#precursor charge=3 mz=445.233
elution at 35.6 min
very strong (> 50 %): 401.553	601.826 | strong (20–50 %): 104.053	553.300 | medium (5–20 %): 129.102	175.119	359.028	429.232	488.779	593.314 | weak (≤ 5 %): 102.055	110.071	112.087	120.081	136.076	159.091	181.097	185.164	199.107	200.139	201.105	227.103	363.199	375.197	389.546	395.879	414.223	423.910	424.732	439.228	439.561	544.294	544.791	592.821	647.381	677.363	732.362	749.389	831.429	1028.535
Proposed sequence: MPEKVTWMRR
Estimated probability: 0.99
Calculated monoisotopic mass: 1332.6795 Da
Matched intensity: 84%
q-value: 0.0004
Protein: Large ribosomal subunit protein eL19 (RPL19, P84098)
Residues: 89-98
Stretches of unproven order: T6-R9
Identified fragments: 175.119 y(1) | 749.389 y(5) | 375.197 y(5)^2 | 424.732 y(6)^2 | 488.779 y(7)^2 | 553.300 y(8)^2 | 601.826 y(9)^2 | 401.553 y(9)^3 | 732.362 y(5)-17 | 831.429 y(6)-17 | 544.294 y(8)-18^2 | 544.791 y(8)-17^2 | 592.821 y(9)-18^2 | 593.314 y(9)-17^2 | 201.105 a(2) | 439.228 p-18^3 | 439.561 p-17^3 | 199.107 PE-28 internal | 227.103 PE internal | 102.055 imm. E | 104.053 imm. M | 112.087 imm. R-17 | 159.091 imm. W

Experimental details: The biological source of the sample is Homo sapiens. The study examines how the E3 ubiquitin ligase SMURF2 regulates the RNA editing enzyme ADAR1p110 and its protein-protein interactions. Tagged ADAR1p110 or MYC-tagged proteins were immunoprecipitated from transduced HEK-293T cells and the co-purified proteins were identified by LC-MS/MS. The sample: strain: HEK-293T; material: cells. Digestion protease: trypsin. For these measurements the instrument was Q Exactive and fragmentation was done by HCD.